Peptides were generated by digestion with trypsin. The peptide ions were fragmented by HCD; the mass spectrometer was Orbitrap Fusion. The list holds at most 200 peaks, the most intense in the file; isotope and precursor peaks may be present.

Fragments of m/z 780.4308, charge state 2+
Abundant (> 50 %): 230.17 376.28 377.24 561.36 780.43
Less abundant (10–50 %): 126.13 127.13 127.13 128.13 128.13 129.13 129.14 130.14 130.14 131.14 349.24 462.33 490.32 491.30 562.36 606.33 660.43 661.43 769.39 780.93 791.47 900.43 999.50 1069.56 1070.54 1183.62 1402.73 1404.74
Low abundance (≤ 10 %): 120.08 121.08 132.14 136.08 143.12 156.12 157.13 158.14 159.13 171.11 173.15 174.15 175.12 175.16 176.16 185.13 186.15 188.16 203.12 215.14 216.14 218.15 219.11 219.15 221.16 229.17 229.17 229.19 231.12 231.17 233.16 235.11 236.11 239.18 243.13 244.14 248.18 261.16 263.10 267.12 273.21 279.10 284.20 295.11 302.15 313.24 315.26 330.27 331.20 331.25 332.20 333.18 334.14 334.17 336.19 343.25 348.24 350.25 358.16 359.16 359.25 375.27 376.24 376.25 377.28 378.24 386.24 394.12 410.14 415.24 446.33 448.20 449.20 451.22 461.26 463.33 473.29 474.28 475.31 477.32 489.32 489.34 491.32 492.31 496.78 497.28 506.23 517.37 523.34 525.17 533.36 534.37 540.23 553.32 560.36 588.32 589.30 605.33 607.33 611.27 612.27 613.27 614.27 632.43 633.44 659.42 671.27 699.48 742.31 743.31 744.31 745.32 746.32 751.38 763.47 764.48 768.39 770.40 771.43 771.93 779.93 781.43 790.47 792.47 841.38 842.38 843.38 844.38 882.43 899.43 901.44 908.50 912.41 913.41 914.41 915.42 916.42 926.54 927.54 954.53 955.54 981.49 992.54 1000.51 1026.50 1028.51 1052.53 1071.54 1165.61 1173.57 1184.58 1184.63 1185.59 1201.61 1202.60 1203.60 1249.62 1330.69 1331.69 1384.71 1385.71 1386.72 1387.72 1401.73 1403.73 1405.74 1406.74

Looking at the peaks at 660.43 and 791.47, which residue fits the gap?
A gap of 131.04 fits methionine (M), residue mass 131.04.

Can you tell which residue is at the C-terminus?
That is lysine (K).

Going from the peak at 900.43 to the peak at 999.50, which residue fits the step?
Gap of 99.07 observed, consistent with residue mass 99.07 for valine (V).

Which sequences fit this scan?
[TMT6plex]-FIAVMYDDK[TMT6plex]
Probability: 0.99
Next best: none

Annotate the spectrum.
376.28 → y1
491.30 → y2
606.33 → y3
769.39 → y4
900.43 → y5
999.50 → y6
1070.54 → y7
1183.62 → y8
377.24 → b1
490.32 → b2
561.36 → b3
660.43 → b4
791.47 → b5
954.53 → b6
1069.56 → b7
1184.58 → b8
359.25 → y1-NH3
473.29 → y2-H2O
474.28 → y2-NH3
588.32 → y3-H2O
589.30 → y3-NH3
751.38 → y4-H2O
882.43 → y5-H2O
981.49 → y6-H2O
1052.53 → y7-H2O
1165.61 → y8-H2O
349.24 → a1
462.33 → a2
533.36 → a3
632.43 → a4
763.47 → a5
926.54 → a6
771.43 → precursor-H2O++
780.43 → precursor++
143.12 → internal-AV-CO
157.13 → internal-IA-CO
171.11 → internal-AV
185.13 → internal-IA
203.12 → internal-VM-CO
231.12 → internal-VM
267.12 → internal-MY-CO
279.10 → internal-YD
284.20 → internal-IAV
295.11 → internal-MY
302.15 → internal-AVM
394.12 → internal-YDD
410.14 → internal-MYD
415.24 → internal-IAVM
525.17 → internal-MYDD
120.08 → imm F
136.08 → imm Y
230.17 → cleaved tag
126.13 → reporter ion
127.13 → reporter ion
127.13 → reporter ion
128.13 → reporter ion
128.13 → reporter ion
129.13 → reporter ion
129.14 → reporter ion
130.14 → reporter ion
130.14 → reporter ion
131.14 → reporter ion
121.08 → imm F isotope
132.14 → reporter ion isotope
231.17 → cleaved tag isotope
350.25 → a1 isotope
377.28 → y1 isotope
378.24 → b1 isotope
463.33 → a2 isotope
491.32 → b2 isotope
492.31 → y2 isotope
534.37 → a3 isotope
562.36 → b3 isotope
607.33 → y3 isotope
633.44 → a4 isotope
661.43 → b4 isotope
764.48 → a5 isotope
770.40 → y4 isotope
771.93 → precursor-H2O++ isotope
780.93 → precursor++ isotope
781.43 → precursor++ 2nd isotope
792.47 → b5 isotope
901.44 → y5 isotope
927.54 → a6 isotope
955.54 → b6 isotope
1000.51 → y6 isotope
1071.54 → y7 isotope
1184.63 → y8 isotope
1185.59 → b8 isotope